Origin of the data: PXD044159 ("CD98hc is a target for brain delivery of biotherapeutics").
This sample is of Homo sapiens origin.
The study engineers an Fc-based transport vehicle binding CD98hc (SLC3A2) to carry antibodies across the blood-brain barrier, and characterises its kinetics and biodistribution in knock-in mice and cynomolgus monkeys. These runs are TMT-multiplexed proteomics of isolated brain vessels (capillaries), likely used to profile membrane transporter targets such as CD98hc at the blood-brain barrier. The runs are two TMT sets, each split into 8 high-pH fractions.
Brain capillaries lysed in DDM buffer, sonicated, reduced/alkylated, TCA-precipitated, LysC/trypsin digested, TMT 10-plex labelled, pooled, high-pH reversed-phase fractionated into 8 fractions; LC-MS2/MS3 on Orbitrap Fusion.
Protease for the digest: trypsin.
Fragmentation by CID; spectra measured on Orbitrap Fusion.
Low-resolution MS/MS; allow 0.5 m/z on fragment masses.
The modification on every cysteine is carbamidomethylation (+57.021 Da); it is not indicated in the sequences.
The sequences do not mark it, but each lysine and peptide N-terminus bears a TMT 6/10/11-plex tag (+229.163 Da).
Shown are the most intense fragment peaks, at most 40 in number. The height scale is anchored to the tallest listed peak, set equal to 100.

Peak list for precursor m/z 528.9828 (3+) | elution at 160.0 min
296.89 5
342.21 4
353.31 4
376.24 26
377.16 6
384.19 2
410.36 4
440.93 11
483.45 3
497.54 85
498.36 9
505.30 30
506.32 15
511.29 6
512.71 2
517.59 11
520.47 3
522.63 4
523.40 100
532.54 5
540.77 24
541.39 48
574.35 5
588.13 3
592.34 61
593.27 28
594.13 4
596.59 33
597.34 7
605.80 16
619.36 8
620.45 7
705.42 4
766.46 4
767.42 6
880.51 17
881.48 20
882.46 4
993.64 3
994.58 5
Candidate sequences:
1) YLLFNLSEK [almost certain]
Elemental formula: C70[13C]8H123N13[15N]2O19
Theoretical neutral mass: 1583.9329 Da
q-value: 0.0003
Organism: Homo sapiens
Observed mass: 1583.927 Da
Residues the ladder does not order: Y1-L3
Annotated peaks:
296.89 5 ?
342.21 4 ?
353.31 4 y4++
376.24 26 y1
377.16 6 y1 isotope
384.19 2 ?
410.36 4 y5++
440.93 11 b5++
483.45 3 ?
497.54 85 b6++
498.36 9 ?
505.30 30 y2
506.32 15 ?
511.29 6 ?
512.71 2 ?
517.59 11 ?
520.47 3 ?
522.63 4 ?
523.40 100 ?
532.54 5 ?
540.77 24 b7++ or y7++
541.39 48 ?
574.35 5 y3-H2O
588.13 3 ?
592.34 61 y3
593.27 28 y3 isotope
594.13 4 ?
596.59 33 b8-H2O++ or y8++
597.34 7 ?
605.80 16 b8++
619.36 8 b3
620.45 7 ?
705.42 4 y4
766.46 4 b4
767.42 6 ?
880.51 17 b5
881.48 20 ?
882.46 4 ?
993.64 3 b6
994.58 5 ?